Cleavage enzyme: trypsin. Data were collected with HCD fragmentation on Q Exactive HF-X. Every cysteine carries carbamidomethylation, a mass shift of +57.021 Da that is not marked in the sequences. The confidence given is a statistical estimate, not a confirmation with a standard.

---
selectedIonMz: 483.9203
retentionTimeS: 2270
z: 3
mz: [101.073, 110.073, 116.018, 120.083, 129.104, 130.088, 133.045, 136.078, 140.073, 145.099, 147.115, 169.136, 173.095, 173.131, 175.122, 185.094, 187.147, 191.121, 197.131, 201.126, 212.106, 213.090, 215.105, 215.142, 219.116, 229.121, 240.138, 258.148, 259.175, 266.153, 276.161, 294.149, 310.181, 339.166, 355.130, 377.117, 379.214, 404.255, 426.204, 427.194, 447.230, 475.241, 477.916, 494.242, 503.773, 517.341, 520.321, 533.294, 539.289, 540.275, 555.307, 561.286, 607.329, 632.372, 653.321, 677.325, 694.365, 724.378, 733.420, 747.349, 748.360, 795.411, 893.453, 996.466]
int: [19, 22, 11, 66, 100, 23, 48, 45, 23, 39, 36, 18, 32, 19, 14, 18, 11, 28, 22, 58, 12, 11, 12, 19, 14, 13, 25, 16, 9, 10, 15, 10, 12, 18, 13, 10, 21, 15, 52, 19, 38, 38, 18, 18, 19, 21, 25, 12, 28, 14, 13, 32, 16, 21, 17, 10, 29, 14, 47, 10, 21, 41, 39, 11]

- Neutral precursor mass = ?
  From (m/z − 1.00728) × 3 we get 1448.739 Da.

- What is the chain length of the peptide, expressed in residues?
  It has 12 residues.

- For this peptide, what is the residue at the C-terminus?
  Residue: lysine (K).

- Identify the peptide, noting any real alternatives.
  QTVDICTDLKEK
Chance of being right: 0.99

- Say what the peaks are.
  129.104,y1-H2O
426.204,b4-H2O
133.045,imm C(cam)
733.420,y6
893.453,y7
447.230,y7++
147.115,y1
561.286,y9++
539.289,b5-H2O
130.088,y1-NH3
517.341,y4
632.372,y5
101.073,a1
503.773,y8++
477.916,precursor-H2O+++
258.148,y2-H2O
276.161,y2
404.255,y3
540.275,b5-NH3
212.106,b2-H2O
213.090,b2-NH3
377.117,CTD internal
259.175,y4++

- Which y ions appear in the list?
  y1, y2, y3, y4, y5, y6, y7, y8 and y9.

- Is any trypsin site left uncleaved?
  1; cleavage was missed after K10.